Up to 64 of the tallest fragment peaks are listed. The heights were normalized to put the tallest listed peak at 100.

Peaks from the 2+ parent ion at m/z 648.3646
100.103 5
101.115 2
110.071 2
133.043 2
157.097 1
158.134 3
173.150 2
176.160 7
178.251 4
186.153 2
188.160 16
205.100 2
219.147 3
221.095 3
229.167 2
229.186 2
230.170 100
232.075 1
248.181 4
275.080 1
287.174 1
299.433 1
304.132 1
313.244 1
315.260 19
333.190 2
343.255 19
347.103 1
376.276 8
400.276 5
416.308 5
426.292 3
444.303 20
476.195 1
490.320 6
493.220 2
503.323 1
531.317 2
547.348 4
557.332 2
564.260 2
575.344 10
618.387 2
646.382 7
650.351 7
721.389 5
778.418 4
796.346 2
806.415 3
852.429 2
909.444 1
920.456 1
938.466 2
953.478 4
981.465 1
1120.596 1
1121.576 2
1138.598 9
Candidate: (tmt)-LTMAC(cam)NK(tmt)
Certainty: firm
Mods: a TMT 6/10/11-plex tag on the N-terminus, carbamidomethylation on C5 and a TMT 6/10/11-plex tag on K7
Formula: C49[13C]8H100N12[15N]2O15S2
Precursor mass error: +0.3 ppm
Share of listed intensity explained: 70%
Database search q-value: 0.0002
Observed mass: 1294.715 Da
Peak assignments:
immonium C(cam) 133.043
whole tag 230.170
internal-TMA 304.132
a1 315.260
b1 343.255
y1 376.276
a2 416.308
b2-H2O 426.292
b2 444.303
y2 490.320
a3 547.348
b3-H2O 557.332
b3 575.344
a4 618.387
b4 646.382
y3 650.351
y4 721.389
a5 778.418
b5 806.415
y5 852.429
b6 920.456
y6 953.478

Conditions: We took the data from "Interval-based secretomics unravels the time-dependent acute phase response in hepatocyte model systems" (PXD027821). Sample organism: Homo sapiens. The sample: material: secretome (cell culture supernatant). Digest: trypsin. MS/MS acquired on Q Exactive.